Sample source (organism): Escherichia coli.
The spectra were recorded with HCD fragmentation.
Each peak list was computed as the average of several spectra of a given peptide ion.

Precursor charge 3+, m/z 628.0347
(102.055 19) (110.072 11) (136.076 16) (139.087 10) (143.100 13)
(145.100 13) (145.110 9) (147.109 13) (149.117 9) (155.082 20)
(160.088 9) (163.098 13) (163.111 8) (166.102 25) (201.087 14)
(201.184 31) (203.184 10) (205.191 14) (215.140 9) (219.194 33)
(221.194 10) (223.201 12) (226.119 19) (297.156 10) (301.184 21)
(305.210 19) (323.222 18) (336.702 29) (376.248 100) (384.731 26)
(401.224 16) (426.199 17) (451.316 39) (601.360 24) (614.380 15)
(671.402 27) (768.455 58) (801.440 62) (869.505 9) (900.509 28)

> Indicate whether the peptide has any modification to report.
Yes. Modification(s): an iTRAQ 8-plex tag on the N-terminus and an iTRAQ 8-plex tag on K12.

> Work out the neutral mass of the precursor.
1881.082 Da, where the mass equals 3 times (m/z − 1.00728).

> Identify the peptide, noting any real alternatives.
[+304.2054]-APQAEVLTPGYK[+304.2054] 99%

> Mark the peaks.
Imm-E at 102.055, Imm-Y at 136.076, int PG at 155.082, int AE at 201.087, int LT at 215.140, int PQ at 226.119, int PQA at 297.156, whole tag at 305.210, b1 at 376.248, y4^2+ at 384.731, int PQAE at 426.199, y1 at 451.316, b3 at 601.360, y2 at 614.380, y3 at 671.402, y4 at 768.455, b5 at 801.440, y5 at 869.505, b6 at 900.509